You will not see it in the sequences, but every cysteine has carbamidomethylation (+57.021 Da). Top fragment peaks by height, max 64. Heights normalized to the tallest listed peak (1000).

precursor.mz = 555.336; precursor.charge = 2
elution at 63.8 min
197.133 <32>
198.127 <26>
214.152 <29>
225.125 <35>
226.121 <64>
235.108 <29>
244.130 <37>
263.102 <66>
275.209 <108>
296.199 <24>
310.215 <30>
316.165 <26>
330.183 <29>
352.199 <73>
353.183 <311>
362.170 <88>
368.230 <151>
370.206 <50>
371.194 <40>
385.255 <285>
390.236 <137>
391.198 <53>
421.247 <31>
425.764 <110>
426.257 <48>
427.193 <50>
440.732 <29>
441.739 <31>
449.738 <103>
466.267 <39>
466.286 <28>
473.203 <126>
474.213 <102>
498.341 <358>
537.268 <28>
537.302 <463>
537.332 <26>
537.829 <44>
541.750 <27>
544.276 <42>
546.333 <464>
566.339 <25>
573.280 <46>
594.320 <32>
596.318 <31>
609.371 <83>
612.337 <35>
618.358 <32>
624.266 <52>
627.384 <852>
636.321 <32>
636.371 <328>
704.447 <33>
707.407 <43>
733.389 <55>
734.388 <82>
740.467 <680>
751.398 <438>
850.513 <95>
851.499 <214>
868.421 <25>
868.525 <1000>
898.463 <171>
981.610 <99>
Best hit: QIQLEIPLR [50%] / QIQIELPLR [50%]
Measured neutral mass: 1108.657 Da
Peak assignments (first sequence): 385.26 y3, 498.34 y4, 627.38 y5, 740.47 y6, 868.53 y7, 981.61 y8, 370.21 b3, 612.34 b5, 368.23 y3-NH3, 609.37 y5-H2O, 850.51 y7-H2O, 851.50 y7-NH3, 425.76 y7-H2O++, 426.26 y7-NH3++, 225.13 b2-NH3, 352.20 b3-H2O, 353.18 b3-NH3, 466.27 b4-NH3, 594.32 b5-H2O, 707.41 b6-H2O, 214.15 a2, 546.33 p-H2O++, 371.19 QLE internal

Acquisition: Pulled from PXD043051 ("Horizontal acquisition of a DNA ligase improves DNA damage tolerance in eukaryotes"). Sampled organism(s): Adineta vaga. The sample: material: whole animal soluble protein extract. The proteins underwent trypsin digestion. Instrument of acquisition: timsTOF Pro.